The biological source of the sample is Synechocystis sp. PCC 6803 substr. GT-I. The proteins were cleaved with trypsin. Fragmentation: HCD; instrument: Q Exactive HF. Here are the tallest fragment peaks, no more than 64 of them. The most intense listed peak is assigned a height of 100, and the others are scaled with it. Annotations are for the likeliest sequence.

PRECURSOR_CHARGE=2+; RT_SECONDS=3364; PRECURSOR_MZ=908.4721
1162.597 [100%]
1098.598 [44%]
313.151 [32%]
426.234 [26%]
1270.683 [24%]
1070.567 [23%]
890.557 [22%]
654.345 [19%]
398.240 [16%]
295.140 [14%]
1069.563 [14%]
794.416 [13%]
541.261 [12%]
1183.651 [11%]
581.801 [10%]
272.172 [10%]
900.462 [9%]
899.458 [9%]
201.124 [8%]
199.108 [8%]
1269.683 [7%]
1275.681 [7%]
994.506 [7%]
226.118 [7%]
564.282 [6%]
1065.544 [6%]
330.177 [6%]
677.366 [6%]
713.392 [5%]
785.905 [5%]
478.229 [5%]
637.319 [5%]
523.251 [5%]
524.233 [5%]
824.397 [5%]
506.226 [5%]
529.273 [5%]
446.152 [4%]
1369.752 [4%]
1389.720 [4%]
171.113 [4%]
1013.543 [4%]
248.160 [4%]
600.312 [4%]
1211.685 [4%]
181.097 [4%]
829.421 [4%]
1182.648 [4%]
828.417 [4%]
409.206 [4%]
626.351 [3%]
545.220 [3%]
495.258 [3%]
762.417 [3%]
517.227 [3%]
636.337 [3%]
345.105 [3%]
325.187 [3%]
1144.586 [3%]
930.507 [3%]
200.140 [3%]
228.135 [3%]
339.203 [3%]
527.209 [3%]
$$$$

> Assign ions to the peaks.
y2 (248.160) | y5 (564.282) | y6 (677.366) | y7 (824.397) | y9 (994.506) | y10 (1065.544) | y11 (1162.597) | y11^2 (581.801) | y12 (1275.681) | y13 (1389.720) | y15^2 (794.416) | b5 (541.261) | b6 (654.345) | y9-64 (930.507) | y11-64 (1098.598) | y11-18 (1144.586) | y12-64 (1211.685) | y15-64^2 (762.417) | y15-17^2 (785.905) | b4-18 (409.206) | b5-18 (523.251) | b5-17 (524.233) | b6-18 (636.337) | b6-17 (637.319) | a2 (201.124) | a6 (626.351) | prec-18^2 (899.458) | GL internal (171.113) | PT-18 internal (181.097) | PT internal (199.108) | NL-28 internal (200.140) | PAG internal (226.118) | NL internal (228.135) | PTN-18 internal (295.140) | PTN internal (313.151) | NLP internal (325.187) | LPAG internal (339.203) | LPTN internal (426.234)

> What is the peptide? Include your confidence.
#1 DLPTNLPAGLM[+15.9949]LGC[+57.0215]VTK [near certain]

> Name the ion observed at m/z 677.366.
m/z 677.366 is labelled y6, which refers to the last 6 residues (LGCVTK), charge 1+.

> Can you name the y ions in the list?
y2, y5, y6, y7, y9, y10, y11, y12, y13 and y15.